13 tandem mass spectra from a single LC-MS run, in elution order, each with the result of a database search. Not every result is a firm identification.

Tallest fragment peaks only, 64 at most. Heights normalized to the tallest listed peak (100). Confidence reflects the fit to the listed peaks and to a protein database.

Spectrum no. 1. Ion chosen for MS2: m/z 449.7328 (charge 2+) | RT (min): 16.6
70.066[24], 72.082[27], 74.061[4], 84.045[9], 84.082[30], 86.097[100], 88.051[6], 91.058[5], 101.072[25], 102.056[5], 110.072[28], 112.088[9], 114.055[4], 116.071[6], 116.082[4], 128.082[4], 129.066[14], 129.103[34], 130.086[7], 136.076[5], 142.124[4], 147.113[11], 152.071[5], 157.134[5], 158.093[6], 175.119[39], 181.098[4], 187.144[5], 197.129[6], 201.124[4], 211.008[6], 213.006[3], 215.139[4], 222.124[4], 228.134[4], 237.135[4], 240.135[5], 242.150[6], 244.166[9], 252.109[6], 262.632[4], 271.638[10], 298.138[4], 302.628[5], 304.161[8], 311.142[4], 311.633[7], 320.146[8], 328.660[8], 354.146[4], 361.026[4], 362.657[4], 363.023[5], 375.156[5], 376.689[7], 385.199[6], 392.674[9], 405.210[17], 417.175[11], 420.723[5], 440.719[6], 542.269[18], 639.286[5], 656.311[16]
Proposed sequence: GALNHTER as its M+1 isotope
ID confidence: 0.99
Other possibilities: none
Molecular formula: C36H60N14O13 | Monoisotopic mass: 896.4464 Da
Assignments: 86.097 L/I immonium; 175.119 y1; 110.072 H immonium; 101.072 a2; 542.269 y4; 405.210 y3; 656.311 y5; 129.066 b2; 271.638 y4++; 112.088 R-NH3 immonium; 84.045 E-H2O immonium; 320.146 y5-NH3++; 304.161 y2; 328.660 y5++; 376.689 y6-NH3++; 158.093 y1-NH3; 440.719 p-NH3++; 385.199 y6++; 252.109 internal-NH; 242.150 b3; 102.056 E immonium; 639.286 y5-NH3; 420.723 y7++; 228.134 internal-LN; 262.632 y4-H2O++; 74.061 T immonium

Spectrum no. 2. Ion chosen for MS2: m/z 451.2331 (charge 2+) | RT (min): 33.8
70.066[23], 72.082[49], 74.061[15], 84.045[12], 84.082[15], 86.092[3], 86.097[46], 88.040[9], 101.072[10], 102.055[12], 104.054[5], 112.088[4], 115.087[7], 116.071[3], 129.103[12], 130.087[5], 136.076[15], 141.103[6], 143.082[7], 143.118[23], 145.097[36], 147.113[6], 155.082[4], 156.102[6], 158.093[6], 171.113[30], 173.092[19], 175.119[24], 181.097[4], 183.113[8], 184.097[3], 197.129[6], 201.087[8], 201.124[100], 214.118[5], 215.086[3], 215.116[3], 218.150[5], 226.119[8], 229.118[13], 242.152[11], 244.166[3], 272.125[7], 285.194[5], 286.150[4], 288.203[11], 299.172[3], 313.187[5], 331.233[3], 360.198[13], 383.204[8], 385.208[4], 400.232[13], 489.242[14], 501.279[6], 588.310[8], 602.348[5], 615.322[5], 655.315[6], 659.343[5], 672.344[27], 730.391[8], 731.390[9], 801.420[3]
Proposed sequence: DLGNTPQR as its M+1 isotope
ID confidence: 0.99
Other possibilities: none
Molecular formula: C36H61N13O14 | Monoisotopic mass: 899.4461 Da
Assignments: 201.124 a2; 86.097 L/I immonium; 672.344 y6; 175.119 y1; 70.066 P immonium; 74.061 T immonium; 229.118 b2; 400.232 y3; 84.045 Q-NH3 immonium; 101.072 Q immonium; 88.040 a1; 383.204 y3-NH3; 501.279 y4; 158.093 y1-NH3; 655.315 y6-NH3; 615.322 y5; 286.150 y2-NH3; 112.088 R-NH3 immonium

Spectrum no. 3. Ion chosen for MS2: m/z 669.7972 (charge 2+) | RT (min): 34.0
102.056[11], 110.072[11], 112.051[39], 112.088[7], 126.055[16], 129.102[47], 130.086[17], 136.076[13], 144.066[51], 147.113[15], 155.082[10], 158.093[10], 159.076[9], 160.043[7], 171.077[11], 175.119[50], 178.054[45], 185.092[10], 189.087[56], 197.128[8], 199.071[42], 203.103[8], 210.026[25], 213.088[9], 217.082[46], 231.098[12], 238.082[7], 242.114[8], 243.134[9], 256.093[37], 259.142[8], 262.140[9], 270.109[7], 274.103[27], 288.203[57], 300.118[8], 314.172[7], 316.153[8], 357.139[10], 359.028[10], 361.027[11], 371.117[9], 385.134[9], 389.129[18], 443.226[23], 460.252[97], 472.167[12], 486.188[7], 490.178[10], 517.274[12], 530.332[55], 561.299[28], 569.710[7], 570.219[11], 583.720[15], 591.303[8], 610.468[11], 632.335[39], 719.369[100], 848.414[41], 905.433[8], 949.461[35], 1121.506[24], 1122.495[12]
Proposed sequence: DTGDTESATPSTR as its M+1 isotope
ID confidence: 0.99
Other possibilities: none
Molecular formula: C51H84N16O26 | Monoisotopic mass: 1336.5743 Da
Assignments: 719.369 y7; 460.252 y4; 189.087 a2; 175.119 y1; 217.082 b2; 199.071 b2-H2O; 848.414 y8; 632.335 y6; 256.093 b3-H2O; 949.461 y9; 561.299 y5; 274.103 b3; 1121.506 y11; 443.226 y4-NH3; 389.129 b4; 231.098 internal-TE; 472.167 b5-H2O; 102.056 E immonium; 185.092 internal-PS; 158.093 y1-NH3; 490.178 b5; 159.076 internal-TG; 213.088 internal-TE-H2O; 371.117 b4-H2O; 203.103 internal-TE-CO; 259.142 y2-NH3; 112.088 R-NH3 immonium

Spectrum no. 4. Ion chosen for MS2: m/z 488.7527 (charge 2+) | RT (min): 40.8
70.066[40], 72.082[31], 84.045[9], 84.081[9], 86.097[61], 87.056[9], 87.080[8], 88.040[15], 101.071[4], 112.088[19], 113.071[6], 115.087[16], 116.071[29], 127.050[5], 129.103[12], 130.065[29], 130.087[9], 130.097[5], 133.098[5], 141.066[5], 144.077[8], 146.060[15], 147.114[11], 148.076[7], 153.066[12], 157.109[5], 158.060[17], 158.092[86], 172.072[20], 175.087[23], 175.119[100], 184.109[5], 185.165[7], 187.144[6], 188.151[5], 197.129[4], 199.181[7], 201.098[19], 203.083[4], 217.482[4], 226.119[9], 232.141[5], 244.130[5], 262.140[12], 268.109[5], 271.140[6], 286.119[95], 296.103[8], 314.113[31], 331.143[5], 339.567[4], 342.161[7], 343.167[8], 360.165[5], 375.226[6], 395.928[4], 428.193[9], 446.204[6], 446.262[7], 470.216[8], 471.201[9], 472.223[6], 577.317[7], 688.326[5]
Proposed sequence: NGVQMAIDK as its M+1 isotope
ID confidence: 0.85
Other possibilities: anything else, 0.15
Molecular formula: C40H70N12O14S | Monoisotopic mass: 974.4855 Da
Assignments: 86.097 L/I immonium; 72.082 V immonium; 172.072 b2; 88.040 D immonium; 129.103 y1-H2O; 262.140 y2; 147.114 y1; 84.081 K-NH3 immonium; 130.087 y1-NH3; 87.056 a1; 84.045 Q-NH3 immonium; 144.077 a2; 446.262 y4; 375.226 y3; 271.140 b3; 244.130 y2-H2O; 101.071 Q immonium

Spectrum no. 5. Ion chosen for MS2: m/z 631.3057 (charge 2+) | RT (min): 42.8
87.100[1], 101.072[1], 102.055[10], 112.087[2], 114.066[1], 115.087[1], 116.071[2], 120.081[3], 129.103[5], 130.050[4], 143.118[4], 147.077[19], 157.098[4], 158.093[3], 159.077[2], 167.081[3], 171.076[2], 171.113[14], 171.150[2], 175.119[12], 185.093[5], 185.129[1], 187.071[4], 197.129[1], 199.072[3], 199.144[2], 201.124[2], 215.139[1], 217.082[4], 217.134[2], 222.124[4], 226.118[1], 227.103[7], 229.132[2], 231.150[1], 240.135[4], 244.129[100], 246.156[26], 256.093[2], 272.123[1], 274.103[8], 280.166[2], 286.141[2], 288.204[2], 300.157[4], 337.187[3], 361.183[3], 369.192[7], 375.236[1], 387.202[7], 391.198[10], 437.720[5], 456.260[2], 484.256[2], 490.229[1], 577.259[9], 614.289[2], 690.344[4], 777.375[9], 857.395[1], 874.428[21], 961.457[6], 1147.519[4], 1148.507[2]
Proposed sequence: LGESPSLSEDAR as its M+1 isotope
ID confidence: 0.90
Other possibilities: none
Molecular formula: C51H85N15O22 | Monoisotopic mass: 1259.5994 Da
Assignments: 246.156 y2; 874.428 y8; 171.113 b2; 175.119 y1; 102.055 E immonium; 577.259 y5; 777.375 y7; 274.103 internal-GES; 961.457 y9; 437.720 y8++; 690.344 y6; 143.118 a2; 1147.519 y11; 300.157 b3; 158.093 y1-NH3; 361.183 y3; 256.093 internal-GES-H2O; 229.132 y2-NH3; 112.087 R-NH3 immonium; 490.229 y4; 857.395 y8-NH3; 272.123 internal-SPS

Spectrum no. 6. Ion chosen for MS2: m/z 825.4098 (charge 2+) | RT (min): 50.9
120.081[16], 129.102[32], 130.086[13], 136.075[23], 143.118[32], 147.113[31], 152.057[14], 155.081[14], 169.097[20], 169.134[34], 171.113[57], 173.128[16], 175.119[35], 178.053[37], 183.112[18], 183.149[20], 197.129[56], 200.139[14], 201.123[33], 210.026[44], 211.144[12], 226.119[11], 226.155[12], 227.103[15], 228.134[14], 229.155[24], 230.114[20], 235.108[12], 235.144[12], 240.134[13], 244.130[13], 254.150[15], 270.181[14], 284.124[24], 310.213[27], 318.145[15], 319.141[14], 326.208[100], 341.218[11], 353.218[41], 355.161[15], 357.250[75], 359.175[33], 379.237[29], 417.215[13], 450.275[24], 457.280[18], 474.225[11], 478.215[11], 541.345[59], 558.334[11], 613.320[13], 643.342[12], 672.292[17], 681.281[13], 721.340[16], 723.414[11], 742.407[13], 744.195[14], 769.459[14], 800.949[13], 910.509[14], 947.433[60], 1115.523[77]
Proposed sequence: AVVTYPAPEGSVSDEK as its M+1 isotope
ID confidence: 0.90
Other possibilities: none
Molecular formula: C72H113N17O27 | Monoisotopic mass: 1647.7992 Da
Assignments: 1115.523 y11; 947.433 y9; 171.113 b2; 353.218 b4-H2O; 129.102 y1-H2O; 143.118 a2; 147.113 y1; 284.124 internal-PEG; 136.075 Y immonium; 721.340 y7; 355.161 internal-APEG; 270.181 b3; 244.130 internal-GSV; 130.086 y1-NH3; 478.215 y4; 226.119 internal-GSV-H2O; 474.225 y9++

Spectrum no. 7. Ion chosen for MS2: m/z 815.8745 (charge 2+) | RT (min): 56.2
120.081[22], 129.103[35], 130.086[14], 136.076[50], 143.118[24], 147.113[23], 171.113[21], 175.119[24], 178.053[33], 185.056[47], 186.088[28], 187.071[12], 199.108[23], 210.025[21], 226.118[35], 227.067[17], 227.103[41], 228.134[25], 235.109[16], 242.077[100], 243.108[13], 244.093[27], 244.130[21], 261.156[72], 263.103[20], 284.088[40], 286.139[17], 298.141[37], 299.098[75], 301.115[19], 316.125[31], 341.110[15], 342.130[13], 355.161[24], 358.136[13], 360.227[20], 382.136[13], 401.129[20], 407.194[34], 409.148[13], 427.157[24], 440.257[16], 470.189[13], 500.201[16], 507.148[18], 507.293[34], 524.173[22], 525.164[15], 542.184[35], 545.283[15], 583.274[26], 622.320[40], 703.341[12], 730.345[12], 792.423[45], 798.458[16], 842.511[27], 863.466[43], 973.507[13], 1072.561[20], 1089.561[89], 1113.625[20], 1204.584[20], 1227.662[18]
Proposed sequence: SN(-nh3)GGQDPEAGIDFVNK
ID confidence: 0.75
Other possibilities: anything else, 0.25
Assignments: 242.077 b3; 1089.561 y10; 299.098 b4; 261.156 y2; 185.056 b2; 792.423 y7; 863.466 y8; 227.103 internal-PE; 622.320 y5; 298.141 internal-PEA; 129.103 y1-H2O; 542.184 b6; 507.293 y4; 186.088 internal-GQ; 244.093 internal-QD; 583.274 internal-PEAGID; 143.118 internal-GI-CO; 355.161 internal-PEAG; 427.157 b5; 199.108 internal-PE-CO; 147.113 y1; 120.081 F immonium; 524.173 b6-H2O; 171.113 internal-GI; 244.130 y2-NH3; 263.103 internal-DF; 1204.584 y11; 360.227 y3; 301.115 internal-GQD; 286.139 internal-GID; 235.109 internal-DF-CO; 545.283 y10++; 130.086 y1-NH3; 409.148 b5-H2O; 243.108 internal-GGQ; 470.189 internal-QDPE; 358.136 internal-GGQD; 342.130 internal-DPE

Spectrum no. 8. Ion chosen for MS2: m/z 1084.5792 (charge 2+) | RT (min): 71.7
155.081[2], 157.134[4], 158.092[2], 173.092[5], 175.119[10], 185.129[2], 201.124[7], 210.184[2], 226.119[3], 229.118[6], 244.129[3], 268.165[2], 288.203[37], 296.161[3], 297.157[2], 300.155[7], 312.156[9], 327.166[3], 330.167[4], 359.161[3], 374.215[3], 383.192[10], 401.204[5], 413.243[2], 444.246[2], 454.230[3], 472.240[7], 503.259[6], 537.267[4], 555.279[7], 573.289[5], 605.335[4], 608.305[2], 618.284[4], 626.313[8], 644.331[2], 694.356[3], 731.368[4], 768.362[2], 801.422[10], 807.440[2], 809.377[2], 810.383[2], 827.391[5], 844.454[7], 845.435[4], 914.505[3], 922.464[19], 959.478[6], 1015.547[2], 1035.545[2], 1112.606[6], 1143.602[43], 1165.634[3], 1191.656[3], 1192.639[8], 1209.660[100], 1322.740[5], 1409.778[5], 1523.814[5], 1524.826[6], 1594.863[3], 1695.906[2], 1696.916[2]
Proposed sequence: DLTAATANSIPPTIGGGNIDIR as its M+1 isotope
ID confidence: 0.99
Other possibilities: none
Molecular formula: C92H155N27O33 | Monoisotopic mass: 2166.1281 Da
Assignments: 1209.660 y12; 288.203 y2; 383.192 b4-H2O; 801.422 y8; 175.119 y1; 312.156 b3-H2O; 626.313 b7-H2O; 1192.639 y12-NH3; 201.124 a2; 555.279 b6-H2O; 472.240 b5; 1524.826 y15 M+1; 229.118 b2; 1112.606 y11; 1409.778 y14; 1322.740 y13; 1523.814 y15; 827.391 b9-H2O; 173.092 internal-TA; 573.289 b6; 401.204 b4; 330.167 b3; 605.335 y12++; 454.230 b5-H2O; 226.119 internal-TAA-H2O; 1191.656 y12-H2O; 1594.863 y16; 914.505 y9; 296.161 internal-PPT; 244.129 internal-TAA; 1696.916 y17 M+1; 155.081 internal-TA-H2O; 1015.547 y10; 644.331 b7; 444.246 a5; 158.092 y1-NH3; 1695.906 y17

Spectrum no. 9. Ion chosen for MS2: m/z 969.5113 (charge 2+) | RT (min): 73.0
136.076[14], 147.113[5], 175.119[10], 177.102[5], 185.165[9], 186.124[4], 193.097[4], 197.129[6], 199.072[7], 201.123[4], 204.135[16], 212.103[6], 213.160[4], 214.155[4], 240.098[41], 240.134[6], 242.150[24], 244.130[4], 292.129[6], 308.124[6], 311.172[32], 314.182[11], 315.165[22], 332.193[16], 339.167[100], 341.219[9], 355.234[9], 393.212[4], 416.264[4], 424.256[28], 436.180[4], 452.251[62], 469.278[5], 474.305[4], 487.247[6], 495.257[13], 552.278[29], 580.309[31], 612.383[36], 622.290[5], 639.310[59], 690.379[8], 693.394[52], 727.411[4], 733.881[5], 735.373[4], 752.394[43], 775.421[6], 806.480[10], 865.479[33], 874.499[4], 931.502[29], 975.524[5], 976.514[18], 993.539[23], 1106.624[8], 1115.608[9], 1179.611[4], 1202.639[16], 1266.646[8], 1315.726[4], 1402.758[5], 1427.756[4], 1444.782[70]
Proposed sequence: VGSLNSLSGTM(ox)AISEVTVR as its M+1 isotope
ID confidence: 0.50
Other possibilities: anything else, 0.50
Assignments: 1202.639 y12-CH4SO; 175.119 y1; 1115.608 y11-CH4SO; 690.379 y6; 1266.646 y12; 733.881 y14++; 1402.758 y14-CH4SO; 1179.611 y11; 244.130 b3; 874.499 y8; 474.305 y4; 1315.726 y13-CH4SO

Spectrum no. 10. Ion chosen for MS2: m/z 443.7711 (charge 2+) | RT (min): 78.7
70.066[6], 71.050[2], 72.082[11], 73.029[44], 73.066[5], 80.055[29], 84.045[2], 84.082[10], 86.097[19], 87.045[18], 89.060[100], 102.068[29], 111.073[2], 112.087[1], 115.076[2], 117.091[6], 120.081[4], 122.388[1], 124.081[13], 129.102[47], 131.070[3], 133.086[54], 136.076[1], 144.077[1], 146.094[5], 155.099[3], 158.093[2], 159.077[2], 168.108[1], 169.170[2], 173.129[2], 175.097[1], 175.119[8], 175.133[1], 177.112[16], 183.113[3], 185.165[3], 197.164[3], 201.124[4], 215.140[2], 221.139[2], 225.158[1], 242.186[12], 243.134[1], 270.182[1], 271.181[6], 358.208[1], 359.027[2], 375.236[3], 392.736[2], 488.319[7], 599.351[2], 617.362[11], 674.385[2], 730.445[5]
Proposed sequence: (cam)-VLELSLR
ID confidence: 0.75
Other possibilities: anything else, 0.25
Assignments: 129.102 a1; 86.097 L/I immonium; 242.186 a2; 617.362 y5; 72.082 V immonium; 175.119 y1; 488.319 y4; 730.445 y6; 375.236 y3; 158.093 y1-NH3; 84.045 E-H2O immonium; 112.087 R-NH3 immonium; 270.182 b2; 358.208 y3-NH3

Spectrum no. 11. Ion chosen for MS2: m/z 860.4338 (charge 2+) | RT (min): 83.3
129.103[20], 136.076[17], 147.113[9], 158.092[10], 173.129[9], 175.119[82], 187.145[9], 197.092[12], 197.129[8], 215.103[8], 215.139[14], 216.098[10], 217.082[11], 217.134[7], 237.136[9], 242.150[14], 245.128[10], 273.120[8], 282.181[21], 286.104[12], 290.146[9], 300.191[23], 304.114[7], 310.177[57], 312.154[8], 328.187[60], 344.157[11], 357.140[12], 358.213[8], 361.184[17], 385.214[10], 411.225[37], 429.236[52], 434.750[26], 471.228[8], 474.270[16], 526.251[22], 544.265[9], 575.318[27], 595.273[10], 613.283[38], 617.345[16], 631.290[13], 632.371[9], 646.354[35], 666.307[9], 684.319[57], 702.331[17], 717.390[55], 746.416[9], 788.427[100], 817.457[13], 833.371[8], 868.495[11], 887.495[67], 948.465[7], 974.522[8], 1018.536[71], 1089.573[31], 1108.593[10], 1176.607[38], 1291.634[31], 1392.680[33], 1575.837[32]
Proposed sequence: (fo)-VSITDSAMVAAATLADR
ID confidence: 0.90
Other possibilities: none
Molecular formula: C71H122N20O27S | Monoisotopic mass: 1718.8509 Da
Assignments: 788.427 y8; 175.119 y1; 1018.536 y10; 887.495 y9; 328.187 b3; 684.319 b7-H2O; 310.177 b3-H2O; 717.390 y7; 429.236 b4; 613.283 b6-H2O; 1176.607 y12; 411.225 b4-H2O; 646.354 y6; 1392.680 y14; 1291.634 y13; 1089.573 y11; 575.318 y5; 300.191 a3; 526.251 b5-H2O; 361.184 y3; 702.331 b7; 474.270 y4; 242.150 internal-VAA; 215.139 internal-IT; 631.290 b6; 197.092 b2-H2O; 286.104 internal-TDS-H2O; 217.082 internal-TD; 344.157 y3-NH3; 158.092 y1-NH3; 544.265 b5; 187.145 internal-IT-CO; 290.146 y2; 215.103 b2; 273.120 y2-NH3; 833.371 b8; 197.129 internal-IT-H2O; 304.114 internal-TDS

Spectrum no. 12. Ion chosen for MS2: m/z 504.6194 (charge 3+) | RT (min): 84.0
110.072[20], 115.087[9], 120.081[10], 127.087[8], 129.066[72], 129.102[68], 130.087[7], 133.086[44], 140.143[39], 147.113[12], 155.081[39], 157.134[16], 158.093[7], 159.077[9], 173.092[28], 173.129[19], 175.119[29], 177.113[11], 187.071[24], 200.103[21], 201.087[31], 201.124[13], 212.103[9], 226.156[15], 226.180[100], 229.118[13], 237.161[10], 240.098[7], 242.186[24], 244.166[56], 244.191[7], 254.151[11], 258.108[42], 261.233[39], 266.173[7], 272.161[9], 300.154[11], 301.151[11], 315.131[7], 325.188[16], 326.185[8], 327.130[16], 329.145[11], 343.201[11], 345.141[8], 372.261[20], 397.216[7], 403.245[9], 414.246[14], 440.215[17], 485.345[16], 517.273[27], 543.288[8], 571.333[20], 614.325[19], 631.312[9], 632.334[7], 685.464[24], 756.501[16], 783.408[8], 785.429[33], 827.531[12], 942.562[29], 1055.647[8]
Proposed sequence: GAAEGAIDAASILKPK
ID confidence: 0.99
Other possibilities: none
Molecular formula: C66H114N18O22 | Monoisotopic mass: 1510.8355 Da
Assignments: 129.066 b2; 129.102 y1-H2O; 244.166 y2; 258.108 internal-AEG; 942.562 y9; 685.464 y6; 200.103 b3; 372.261 y3; 756.501 y7; 485.345 y4; 226.156 y2-H2O; 827.531 y8; 147.113 y1; 329.145 b4; 254.151 internal-ASI-H2O; 300.154 internal-AID; 301.151 a4; 272.161 internal-ASI; 1055.647 y10; 345.141 internal-DAAS; 240.098 internal-AEG-H2O; 130.087 y1-NH3

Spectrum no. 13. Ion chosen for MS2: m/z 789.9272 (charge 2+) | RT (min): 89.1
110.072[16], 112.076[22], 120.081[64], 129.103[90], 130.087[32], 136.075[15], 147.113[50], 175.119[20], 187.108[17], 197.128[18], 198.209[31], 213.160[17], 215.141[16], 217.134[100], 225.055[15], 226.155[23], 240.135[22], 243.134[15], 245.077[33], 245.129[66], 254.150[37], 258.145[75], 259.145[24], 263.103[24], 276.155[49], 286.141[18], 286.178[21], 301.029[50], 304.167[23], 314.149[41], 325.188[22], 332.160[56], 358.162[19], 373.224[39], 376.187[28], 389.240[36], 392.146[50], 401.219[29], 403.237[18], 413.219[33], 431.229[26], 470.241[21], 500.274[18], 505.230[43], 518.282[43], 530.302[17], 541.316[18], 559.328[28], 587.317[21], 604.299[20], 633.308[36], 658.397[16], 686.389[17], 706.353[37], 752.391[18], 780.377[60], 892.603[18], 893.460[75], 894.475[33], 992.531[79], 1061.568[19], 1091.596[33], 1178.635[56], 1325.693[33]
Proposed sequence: (fo)-KPFSVVLFDEIEK
ID confidence: 0.45
Other possibilities: K(fo)PFSVVLFDEIEK, 0.25; anything else, 0.30
Assignments for the leading candidate: 217.134 internal-PF-CO; 129.103 a1; 992.531 y8; 258.145 y2-H2O; 893.460 y7; 245.129 internal-PF; 120.081 F immonium; 780.377 y6; 1178.635 y10; 332.160 internal-PFS; 147.113 y1; 392.146 internal-FDE; 276.155 y2; 505.230 internal-LFDE; 518.282 y4; 314.149 internal-PFS-H2O; 373.224 a3; 254.150 b2; 633.308 y5; 389.240 y3; 1325.693 y11; 1091.596 y9; 245.077 internal-DE; 130.087 y1-NH3; 401.219 b3; 559.328 a5; 376.187 internal-LFD; 431.229 internal-PFSV; 263.103 internal-FD; 226.155 a2; 470.241 b4-H2O; 587.317 b5; 286.178 internal-SVV; 358.162 internal-DEI; 1061.568 b9; 500.274 y4-H2O; 530.302 internal-PFSVV; 187.108 internal-SV; 686.389 b6; 213.160 internal-VL; 215.141 internal-EI-CO; 658.397 a6; 243.134 internal-EI

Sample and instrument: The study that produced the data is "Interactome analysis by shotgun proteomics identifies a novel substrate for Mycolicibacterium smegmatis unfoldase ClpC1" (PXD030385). The sample analysed here came from Mycolicibacterium smegmatis MC2 155. Conditions of this sample: strain: MC2155; treatment: anti-FLAG co-immunoprecipitation. The proteins underwent trypsin digestion. Measured on Q Exactive.